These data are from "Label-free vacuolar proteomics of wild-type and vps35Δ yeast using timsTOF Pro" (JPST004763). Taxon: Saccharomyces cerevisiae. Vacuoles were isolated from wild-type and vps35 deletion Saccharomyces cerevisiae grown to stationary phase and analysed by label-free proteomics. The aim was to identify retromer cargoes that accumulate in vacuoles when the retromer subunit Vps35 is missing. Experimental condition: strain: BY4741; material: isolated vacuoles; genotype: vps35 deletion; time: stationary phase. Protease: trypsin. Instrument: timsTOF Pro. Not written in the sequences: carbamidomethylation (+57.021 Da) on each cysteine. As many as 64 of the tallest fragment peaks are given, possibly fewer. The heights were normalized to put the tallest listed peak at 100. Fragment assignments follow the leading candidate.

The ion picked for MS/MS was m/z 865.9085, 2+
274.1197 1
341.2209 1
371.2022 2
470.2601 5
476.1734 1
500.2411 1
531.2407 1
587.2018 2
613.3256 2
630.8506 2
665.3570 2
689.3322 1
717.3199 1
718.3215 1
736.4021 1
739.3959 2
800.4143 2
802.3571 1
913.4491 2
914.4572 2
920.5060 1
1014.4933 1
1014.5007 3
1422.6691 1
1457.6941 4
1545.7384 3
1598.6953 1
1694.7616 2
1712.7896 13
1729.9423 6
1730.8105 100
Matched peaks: 371.2022 y3, 500.2411 y4, 613.3256 y5, 913.4491 y7, 1014.5007 y8, 1457.6941 y12, 274.1197 b2, 476.1734 b4, 717.3199 b6, 587.2018 b5-NH3, 1730.8105 prec, 914.4572 y7 isotope
Peptide candidates:
1) WSSDQLTNWLESHK - very likely
Formula: C77H111N21O25
Bonds covered: 7 of 13
Neutral mass: 1729.802 Da